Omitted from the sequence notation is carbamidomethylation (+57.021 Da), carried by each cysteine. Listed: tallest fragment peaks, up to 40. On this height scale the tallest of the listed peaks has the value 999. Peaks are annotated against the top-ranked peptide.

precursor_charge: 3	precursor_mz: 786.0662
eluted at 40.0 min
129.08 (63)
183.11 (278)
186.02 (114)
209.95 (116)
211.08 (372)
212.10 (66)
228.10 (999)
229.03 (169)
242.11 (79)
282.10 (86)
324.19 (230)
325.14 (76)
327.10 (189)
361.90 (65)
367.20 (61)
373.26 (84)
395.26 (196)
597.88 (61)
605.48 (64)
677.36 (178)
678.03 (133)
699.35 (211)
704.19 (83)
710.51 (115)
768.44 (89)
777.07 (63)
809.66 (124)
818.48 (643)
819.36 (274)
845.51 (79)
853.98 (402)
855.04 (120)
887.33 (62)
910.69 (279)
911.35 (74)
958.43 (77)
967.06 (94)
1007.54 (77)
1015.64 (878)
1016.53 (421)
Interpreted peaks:
242.11	y2
704.19	y13(2+)
853.98	y16(2+)
967.06	y18(2+)
1015.64	y19(2+)
677.36	y19(3+)
710.51	y20(3+)
228.10	b2
327.10	b3
209.95	b2-H2O
211.08	b2-NH3
818.48	b8 or y15(2+)
910.69	y17(2+) or b17(2+)
Top candidate: LNVPLLAPMSQSNTHESSHASK(+8)
Estimated probability: 90%
PTMs: a heavy SILAC label on K22
Theoretical neutral mass: 2355.1732 Da
Intensity explained: 56%
Bond coverage: 6 of 21
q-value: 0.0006
Measured neutral mass: 2355.177 Da
Residues the ladder does not order: L1-N2, A7-M9, S10-A20, S21-K22

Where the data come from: Sample from Saccharomyces cerevisiae. The sample: material: chromatin fraction. Digestion enzyme: trypsin. Note that the data were acquired on Orbitrap Fusion with HCD fragmentation. MS2 resolution: low (0.5 m/z tolerance).